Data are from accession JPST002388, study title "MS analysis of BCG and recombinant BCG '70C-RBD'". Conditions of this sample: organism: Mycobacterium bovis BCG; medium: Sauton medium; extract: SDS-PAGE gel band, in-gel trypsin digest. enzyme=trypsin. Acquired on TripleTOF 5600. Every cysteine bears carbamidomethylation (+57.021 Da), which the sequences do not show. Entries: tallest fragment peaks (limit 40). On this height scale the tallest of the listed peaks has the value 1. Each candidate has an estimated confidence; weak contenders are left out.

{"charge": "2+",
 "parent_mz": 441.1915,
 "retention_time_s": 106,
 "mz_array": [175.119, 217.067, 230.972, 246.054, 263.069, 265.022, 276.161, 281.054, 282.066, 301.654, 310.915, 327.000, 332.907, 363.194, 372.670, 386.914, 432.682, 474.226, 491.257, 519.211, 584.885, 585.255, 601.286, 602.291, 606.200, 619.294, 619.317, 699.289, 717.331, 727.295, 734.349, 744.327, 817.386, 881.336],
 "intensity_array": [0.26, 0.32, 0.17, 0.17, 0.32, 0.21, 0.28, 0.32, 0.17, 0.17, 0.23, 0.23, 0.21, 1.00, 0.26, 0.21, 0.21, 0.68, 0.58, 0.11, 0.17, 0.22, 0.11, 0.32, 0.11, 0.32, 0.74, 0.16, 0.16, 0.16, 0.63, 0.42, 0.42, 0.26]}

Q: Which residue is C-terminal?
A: R = arginine.

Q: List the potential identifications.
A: M(ox)DQQSTR
How sure: 0.99

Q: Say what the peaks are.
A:
y1: 175.119
b2: 263.069
y5-17(2+): 301.654
y3: 363.194
precursor-17(2+): 432.682
y4-17: 474.226
y4: 491.257
y5-17: 602.291
y5: 619.317
y6: 734.349